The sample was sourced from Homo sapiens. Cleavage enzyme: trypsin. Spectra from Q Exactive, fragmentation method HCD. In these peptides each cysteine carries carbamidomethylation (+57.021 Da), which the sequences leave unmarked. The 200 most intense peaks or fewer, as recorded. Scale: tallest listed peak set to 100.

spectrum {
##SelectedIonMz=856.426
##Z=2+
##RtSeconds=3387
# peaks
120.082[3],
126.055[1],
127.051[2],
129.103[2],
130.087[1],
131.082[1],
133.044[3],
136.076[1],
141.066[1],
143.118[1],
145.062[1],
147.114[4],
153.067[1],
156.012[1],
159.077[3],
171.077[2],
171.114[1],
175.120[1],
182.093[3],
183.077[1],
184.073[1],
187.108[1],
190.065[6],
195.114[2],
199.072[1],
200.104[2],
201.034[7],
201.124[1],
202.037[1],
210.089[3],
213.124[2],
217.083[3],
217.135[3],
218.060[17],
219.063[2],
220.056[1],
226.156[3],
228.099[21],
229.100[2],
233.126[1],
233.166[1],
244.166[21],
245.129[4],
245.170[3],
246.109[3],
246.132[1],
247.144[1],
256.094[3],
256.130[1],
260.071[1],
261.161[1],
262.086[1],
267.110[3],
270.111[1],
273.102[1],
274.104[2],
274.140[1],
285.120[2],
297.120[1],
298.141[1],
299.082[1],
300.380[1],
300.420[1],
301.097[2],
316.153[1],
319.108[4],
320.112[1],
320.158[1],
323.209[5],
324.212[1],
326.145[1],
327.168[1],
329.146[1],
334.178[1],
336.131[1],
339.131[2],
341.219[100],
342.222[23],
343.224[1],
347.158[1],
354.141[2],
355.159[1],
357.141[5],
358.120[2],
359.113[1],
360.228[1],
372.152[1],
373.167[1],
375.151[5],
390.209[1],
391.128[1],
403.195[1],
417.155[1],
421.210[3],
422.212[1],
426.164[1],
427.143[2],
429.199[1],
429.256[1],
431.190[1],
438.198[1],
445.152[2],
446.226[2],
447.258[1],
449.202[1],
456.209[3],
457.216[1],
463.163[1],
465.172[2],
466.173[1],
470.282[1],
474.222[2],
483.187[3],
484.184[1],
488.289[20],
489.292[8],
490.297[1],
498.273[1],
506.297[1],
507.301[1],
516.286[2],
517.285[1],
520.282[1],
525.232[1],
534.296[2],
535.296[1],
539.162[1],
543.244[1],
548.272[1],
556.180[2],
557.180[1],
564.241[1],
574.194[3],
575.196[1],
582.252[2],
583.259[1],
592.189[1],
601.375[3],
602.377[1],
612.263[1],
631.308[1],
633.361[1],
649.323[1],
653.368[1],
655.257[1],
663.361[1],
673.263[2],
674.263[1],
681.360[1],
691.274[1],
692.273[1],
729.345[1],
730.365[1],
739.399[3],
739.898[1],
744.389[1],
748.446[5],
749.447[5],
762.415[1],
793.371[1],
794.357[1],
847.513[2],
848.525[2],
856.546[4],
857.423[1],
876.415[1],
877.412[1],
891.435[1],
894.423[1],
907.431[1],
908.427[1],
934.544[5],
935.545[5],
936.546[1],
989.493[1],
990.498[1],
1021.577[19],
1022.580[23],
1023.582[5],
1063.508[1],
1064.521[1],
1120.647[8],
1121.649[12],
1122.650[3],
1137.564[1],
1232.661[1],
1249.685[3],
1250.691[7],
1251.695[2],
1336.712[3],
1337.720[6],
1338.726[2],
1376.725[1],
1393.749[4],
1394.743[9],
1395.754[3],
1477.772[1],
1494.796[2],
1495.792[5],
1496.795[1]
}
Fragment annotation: 341.22 (y(3)) | 342.22 (y(3) isotope) | 1022.58 (y(9) isotope) | 228.10 (internal-TGS-H2O) | 244.17 (y(2)) | 488.29 (y(4)) | 1021.58 (y(9)) | 218.06 (b(2)) | 489.29 (y(4) isotope) | 1120.65 (y(10)) | 190.07 (a(2)) | 748.45 (y(6)) | 935.55 (y(8) isotope) | 749.45 (y(6) isotope) | 934.54 (y(8)) | 375.15 (internal-TGSE) | 323.21 (y(3)-H2O) | 1023.58 (y(9) 2nd isotope) | 319.11 (b(3)) | 147.11 (y(1)) | 1393.75 (y(13)) | 245.13 (internal-FP) | 1249.69 (y(11)) | 159.08 (internal-TG) | 421.21 (internal-SSVF) | 226.16 (y(2)-H2O) | 120.08 (F immonium) | 217.08 (internal-SE) | 246.11 (internal-TGS) | 574.19 (b(6)-H2O) | 601.38 (y(5)) | 245.17 (y(2) isotope) | 133.04 (C(cam) immonium) | 1336.71 (y(12)) | 256.09 (internal-GSE-H2O) | 217.14 (internal-FP-CO) | 129.10 (y(1)-H2O) | 847.51 (y(7)) | 195.11 (internal-PP) | 229.10 (internal-TGS-H2O isotope) | 301.10 (b(3)-H2O) | 274.10 (internal-GSE) | 1494.80 (y(14)) | 358.12 (b(4)-H2O) | 673.26 (b(7)-H2O) | 219.06 (b(2) isotope) | 127.05 (internal-GS-H2O) | 445.15 (b(5)-H2O) | 463.16 (b(5)) | 261.16 (internal-FI) | 343.22 (y(3) 2nd isotope) | 316.15 (internal-SEV) | 298.14 (internal-SEV-H2O) | 199.07 (internal-SE-H2O) | 691.27 (b(7)) | 602.38 (y(5) isotope) | 256.13 (internal-VSS-H2O) | 274.14 (internal-VSS) | 575.20 (b(6)-H2O isotope) | 262.09 (internal-CT) | 936.55 (y(8) 2nd isotope) | 130.09 (y(1)-NH3) | 334.18 (internal-SVF) | 233.17 (internal-FI-CO) | 1376.73 (y(13)-NH3) | 360.23 (internal-VFI) | 1232.66 (y(11)-NH3) | 1477.77 (y(14)-NH3) | 320.11 (b(3) isotope) | 247.14 (internal-VF) | 141.07 (internal-TG-H2O) | 674.26 (b(7)-H2O isotope) | 187.11 (internal-VS) | 145.06 (internal-GS) | 422.21 (internal-SSVF isotope) | 692.27 (b(7) isotope) | 490.30 (y(4) 2nd isotope) | 324.21 (y(3)-H2O isotope) | 131.08 (internal-TG-CO) | 507.30 (internal-VFIF) | 246.13 (internal-FP isotope) | 470.28 (y(4)-H2O)
Leading candidate: GCTGSEVSSVFIFPPK, 99%
Mods: only the fixed ones | Intensity explained: 69% | Cleavages seen: 14 of 15 | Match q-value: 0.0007 | Measured neutral mass: 1710.837 Da | Cleavage: one end was not made by the enzyme